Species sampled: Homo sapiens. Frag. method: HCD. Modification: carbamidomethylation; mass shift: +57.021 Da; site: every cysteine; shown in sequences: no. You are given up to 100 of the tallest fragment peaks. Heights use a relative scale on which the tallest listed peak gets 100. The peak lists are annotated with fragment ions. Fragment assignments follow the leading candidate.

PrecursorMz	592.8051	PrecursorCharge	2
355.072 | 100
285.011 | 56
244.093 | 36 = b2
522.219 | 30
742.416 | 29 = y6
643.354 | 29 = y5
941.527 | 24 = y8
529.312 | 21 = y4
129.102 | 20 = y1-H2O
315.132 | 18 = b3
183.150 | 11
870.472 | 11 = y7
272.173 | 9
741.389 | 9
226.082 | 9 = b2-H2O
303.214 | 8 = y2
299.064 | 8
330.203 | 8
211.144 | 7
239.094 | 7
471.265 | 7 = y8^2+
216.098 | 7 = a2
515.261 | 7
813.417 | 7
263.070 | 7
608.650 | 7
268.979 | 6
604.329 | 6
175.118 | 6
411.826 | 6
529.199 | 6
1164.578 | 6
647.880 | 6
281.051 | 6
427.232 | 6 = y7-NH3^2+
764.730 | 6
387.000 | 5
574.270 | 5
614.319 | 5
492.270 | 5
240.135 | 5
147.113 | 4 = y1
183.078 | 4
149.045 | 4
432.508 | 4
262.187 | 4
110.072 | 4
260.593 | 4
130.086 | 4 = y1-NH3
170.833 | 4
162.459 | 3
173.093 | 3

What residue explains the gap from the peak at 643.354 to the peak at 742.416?
It works out to 99.062, which fits valine (V) (residue mass 99.068).

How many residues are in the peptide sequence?
The peptide is 10 residues long.

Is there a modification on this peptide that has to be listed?
No, none.

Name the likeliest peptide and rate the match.
NEAQVNPERK
Estimated probability: 99%
Other candidates: nothing close

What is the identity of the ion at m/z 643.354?
For m/z 643.354, the assignment is y5: the last 5 residues (NPERK), charge 1+.

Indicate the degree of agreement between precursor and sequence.
m/z (calc) = 592.8046; error = +0.9 ppm.